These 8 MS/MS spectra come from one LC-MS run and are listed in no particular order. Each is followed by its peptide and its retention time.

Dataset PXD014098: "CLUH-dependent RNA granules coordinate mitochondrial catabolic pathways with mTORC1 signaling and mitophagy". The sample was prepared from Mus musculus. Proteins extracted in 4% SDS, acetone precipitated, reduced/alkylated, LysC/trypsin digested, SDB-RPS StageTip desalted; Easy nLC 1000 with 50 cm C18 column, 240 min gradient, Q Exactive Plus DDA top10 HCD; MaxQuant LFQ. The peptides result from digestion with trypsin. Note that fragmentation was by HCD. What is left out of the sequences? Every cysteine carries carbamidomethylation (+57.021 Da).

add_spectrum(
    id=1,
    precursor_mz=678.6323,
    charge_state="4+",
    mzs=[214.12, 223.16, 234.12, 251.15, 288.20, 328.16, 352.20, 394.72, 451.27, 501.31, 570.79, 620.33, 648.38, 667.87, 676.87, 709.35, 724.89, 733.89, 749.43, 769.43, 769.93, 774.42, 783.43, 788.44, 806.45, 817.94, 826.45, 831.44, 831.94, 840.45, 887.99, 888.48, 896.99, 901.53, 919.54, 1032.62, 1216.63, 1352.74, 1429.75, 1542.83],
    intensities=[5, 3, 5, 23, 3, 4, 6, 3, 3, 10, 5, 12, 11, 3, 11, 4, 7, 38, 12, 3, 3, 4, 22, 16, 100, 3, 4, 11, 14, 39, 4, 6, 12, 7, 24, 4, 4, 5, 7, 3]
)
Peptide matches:
1. IHTLEDFQRVINVNLIGTFNVIR	0.99
Ion assignments: y7 806.45, b14^2 840.45, b12^2 733.89, y8 919.54, b2 251.15, b13^2 783.43, y7-H2O 788.44, b14-NH3^2 831.94, b15^2 896.99, b10^2 620.33, y6 749.43, b14-H2O^2 831.44, b11^2 676.87, y5 648.38, y4 501.31, y8-H2O 901.53, b12-H2O^2 724.89, b3 352.20, b15-NH3^2 888.48, internal-NV 214.12, b9^2 570.79, b11 1352.74, b13-H2O^2 774.42, b15-H2O^2 887.99, y9 1032.62, internal-NVN 328.16, b6 709.35, y7-H2O^2 394.72, y2 288.20, a2 223.16, b11-H2O^2 667.87, y8-H2O^2 451.27
RT (min): 224.5

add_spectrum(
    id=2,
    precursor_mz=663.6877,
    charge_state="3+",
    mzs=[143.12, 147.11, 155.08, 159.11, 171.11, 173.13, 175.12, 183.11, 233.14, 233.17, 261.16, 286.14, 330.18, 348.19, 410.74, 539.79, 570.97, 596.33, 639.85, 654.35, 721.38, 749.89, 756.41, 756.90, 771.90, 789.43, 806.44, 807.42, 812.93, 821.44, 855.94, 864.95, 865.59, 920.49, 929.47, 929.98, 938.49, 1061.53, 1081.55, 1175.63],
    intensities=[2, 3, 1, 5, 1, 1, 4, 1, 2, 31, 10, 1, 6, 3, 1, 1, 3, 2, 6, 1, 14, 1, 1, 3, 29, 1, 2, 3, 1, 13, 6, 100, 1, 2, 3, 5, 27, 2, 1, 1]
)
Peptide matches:
1. IFSVTYSLEELQTRFR	0.99
Ion assignments: y14^2 864.95, a2 233.17, y12^2 771.90, y15^2 938.49, y11^2 721.38, y13^2 821.44, b2 261.16, y10^2 639.85, b3-H2O 330.18, y14-H2O^2 855.94, y15-NH3^2 929.98, y1 175.12, y15-H2O^2 929.47, b3 348.19, y9^2 596.33, y6^2 410.74, y8^2 539.79
RT (min): 188.2

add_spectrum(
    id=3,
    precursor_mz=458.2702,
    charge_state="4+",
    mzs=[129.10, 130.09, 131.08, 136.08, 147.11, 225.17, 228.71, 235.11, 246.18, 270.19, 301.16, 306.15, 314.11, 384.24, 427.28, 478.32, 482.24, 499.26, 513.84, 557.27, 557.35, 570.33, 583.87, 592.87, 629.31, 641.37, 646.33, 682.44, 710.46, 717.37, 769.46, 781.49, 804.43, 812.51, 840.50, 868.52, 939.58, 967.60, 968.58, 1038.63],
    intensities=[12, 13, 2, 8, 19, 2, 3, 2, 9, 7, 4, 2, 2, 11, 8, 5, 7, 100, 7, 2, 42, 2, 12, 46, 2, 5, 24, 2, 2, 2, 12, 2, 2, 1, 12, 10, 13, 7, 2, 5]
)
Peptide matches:
1. RLNDFASAVRILEVVK	0.99
Ion assignments: b4 499.26, y11^2 592.87, y10^2 557.35, b5 646.33, y1 147.11, y1-NH3 130.09, y11-H2O^2 583.87, y1-H2O 129.10, b3 384.24, y2 246.18, b2 270.19, y9^2 513.84, b4-NH3 482.24, y8^2 478.32, b6 717.37, b5-NH3 629.31
RT (min): 167.2

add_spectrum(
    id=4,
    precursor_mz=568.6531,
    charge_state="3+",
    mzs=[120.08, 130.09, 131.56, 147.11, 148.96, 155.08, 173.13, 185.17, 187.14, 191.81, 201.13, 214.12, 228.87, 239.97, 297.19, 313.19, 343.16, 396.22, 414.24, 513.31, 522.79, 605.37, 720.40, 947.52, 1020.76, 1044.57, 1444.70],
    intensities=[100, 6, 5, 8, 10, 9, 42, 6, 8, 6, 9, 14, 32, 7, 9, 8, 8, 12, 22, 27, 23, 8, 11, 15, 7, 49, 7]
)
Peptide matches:
1. TVVNVFPGGLDLMTLK	0.99
Ion assignments: imm F 120.08, y10 1044.57, a2 173.13, b5 513.31, y10^2 522.79, b4 414.24, y9 947.52, internal-VN 214.12, b4-H2O 396.22, y6 720.40, b2 201.13, internal-PG 155.08, y5 605.37, internal-GGLD 343.16, y1 147.11, internal-VVN 313.19, y1-NH3 130.09
RT (min): 209.0

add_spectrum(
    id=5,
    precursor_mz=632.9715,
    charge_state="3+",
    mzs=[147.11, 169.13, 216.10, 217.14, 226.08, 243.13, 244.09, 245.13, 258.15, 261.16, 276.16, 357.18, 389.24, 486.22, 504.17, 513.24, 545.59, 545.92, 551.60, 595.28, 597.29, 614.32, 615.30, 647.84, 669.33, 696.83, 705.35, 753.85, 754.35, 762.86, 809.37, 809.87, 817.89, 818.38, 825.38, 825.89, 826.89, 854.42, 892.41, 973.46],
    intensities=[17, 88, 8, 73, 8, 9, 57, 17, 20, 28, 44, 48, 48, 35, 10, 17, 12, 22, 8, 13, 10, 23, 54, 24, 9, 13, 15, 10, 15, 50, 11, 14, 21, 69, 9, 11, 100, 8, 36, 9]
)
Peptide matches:
1. LMQDDNRGLGQGVHDNK	0.99
Ion assignments: y15^2 826.89, a2 217.14, y15-NH3^2 818.38, internal-QD 244.09, y14^2 762.86, y16^2 892.41, y2 261.16, y12^2 647.84, y15-H2O^2 817.89, y1 147.11, y4 513.24, b2 245.13, y13^2 705.35, y14-NH3^2 754.35, b15-H2O^2 809.87, y5-NH3 595.28, y6 669.33, y8 854.42, y15^3 551.60, internal-QD-CO 216.10
RT (min): 38.6

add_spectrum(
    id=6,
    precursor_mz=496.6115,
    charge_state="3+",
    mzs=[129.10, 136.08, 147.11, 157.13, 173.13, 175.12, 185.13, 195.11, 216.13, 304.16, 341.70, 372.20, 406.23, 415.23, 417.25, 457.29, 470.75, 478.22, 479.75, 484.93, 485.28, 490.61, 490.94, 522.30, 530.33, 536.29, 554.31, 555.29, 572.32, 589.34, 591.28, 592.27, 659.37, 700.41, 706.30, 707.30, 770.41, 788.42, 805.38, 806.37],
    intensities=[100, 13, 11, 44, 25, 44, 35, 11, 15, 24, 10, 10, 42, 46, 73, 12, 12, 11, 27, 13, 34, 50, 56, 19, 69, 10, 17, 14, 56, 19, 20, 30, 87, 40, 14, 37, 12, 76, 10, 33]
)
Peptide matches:
1. QRSISKEEILER	0.99
Ion assignments: y5 659.37, y6 788.42, y3 417.25, y4 530.33, prec-NH3^3 490.94, b5 572.32, prec-H2O^3 490.61, b7^2 415.23, y1 175.12, b7-H2O^2 406.23, b6 700.41, b4 485.28, b8^2 479.75, y2 304.16, b5-H2O 554.31, internal-SK 216.13, b5-NH3 555.29, a4 457.29, b8-H2O^2 470.75, y6-H2O 770.41, b6-H2O^2 341.70, b3 372.20, b9^2 536.29
RT (min): 47.0

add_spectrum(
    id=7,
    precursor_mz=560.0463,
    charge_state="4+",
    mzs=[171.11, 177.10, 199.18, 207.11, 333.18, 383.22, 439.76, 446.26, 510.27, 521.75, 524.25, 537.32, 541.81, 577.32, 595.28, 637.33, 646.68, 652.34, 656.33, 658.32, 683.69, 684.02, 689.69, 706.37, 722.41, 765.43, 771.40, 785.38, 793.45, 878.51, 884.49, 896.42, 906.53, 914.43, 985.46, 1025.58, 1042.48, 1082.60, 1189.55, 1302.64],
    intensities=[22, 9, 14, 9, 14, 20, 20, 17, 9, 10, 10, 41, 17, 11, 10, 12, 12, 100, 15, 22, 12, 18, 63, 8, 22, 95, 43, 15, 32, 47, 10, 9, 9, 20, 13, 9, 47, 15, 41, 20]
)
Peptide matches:
1. GIEERIQEEAGFLIDSFRK	0.99
Ion assignments: y5 652.34, y6 765.43, y17^3 689.69, y7 878.51, y4 537.32, b2 171.11, y6^2 383.22, y7^2 439.76, y9^2 541.81, y9 1082.60, y16^3 646.68, y10^2 577.32, y8 1025.58, y12^2 706.37
RT (min): 203.6

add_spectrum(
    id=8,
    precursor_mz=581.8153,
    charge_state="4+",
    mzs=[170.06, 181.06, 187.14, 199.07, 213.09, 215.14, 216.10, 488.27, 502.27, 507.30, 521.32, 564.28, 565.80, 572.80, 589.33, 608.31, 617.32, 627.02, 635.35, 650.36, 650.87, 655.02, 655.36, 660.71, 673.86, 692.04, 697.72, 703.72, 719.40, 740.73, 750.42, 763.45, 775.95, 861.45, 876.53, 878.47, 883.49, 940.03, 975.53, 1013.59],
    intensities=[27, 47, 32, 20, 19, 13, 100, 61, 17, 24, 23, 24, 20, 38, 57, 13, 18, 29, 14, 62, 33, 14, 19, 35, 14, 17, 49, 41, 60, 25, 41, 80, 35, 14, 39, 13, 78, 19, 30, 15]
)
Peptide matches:
1. SQETISQLHSTVHLIEFARK	0.99
Ion assignments: b2 216.10, y6 763.45, y15^2 883.49, y5 650.36, y12^2 719.40, y15^3 589.33, y18^3 703.72, y7 876.53, y17^3 660.71, y13^2 775.95, y11^2 650.87, internal-TI-CO 187.14, y16^3 627.02, y8^2 507.30, y4 521.32, b2-NH3 199.07, y16^2 940.03, y8 1013.59, internal-TI 215.14
RT (min): 117.9